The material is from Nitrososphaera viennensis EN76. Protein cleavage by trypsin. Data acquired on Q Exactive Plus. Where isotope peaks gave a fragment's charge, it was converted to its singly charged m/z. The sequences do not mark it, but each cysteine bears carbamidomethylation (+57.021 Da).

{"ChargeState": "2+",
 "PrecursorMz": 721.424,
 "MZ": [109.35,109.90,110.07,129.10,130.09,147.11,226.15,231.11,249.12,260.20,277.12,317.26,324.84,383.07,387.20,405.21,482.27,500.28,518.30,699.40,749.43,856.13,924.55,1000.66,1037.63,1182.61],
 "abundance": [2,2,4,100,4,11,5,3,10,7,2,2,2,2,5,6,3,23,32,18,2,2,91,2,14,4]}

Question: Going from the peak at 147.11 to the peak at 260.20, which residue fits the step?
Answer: That is a gap of 113.09, so it matches leucine or isoleucine (L/I) (residue mass 113.08).

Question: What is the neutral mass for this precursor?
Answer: Computed: 1440.833 Da. Method: (m/z − 1.00728) × 2.

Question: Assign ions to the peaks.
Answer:
- y1 +K, 147.11
- y2 +L, 260.20
- y6, 699.40
- y8 +PK, 924.55
- y9 +L, 1037.63
- b2 +EF, 277.12
- b3 +K, 405.21
- b4 +L, 518.30
- y1-H2O, 129.10
- y1-NH3, 130.09
- b3-H2O, 387.20
- b4-H2O, 500.28
- a2, 249.12
- internal PK, 226.15

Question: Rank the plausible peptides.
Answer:
* EFKLPKPDINLK (99%)

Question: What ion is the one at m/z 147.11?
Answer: Assignment for m/z 147.11: y1, i.e. the last residue (K), charge 1+.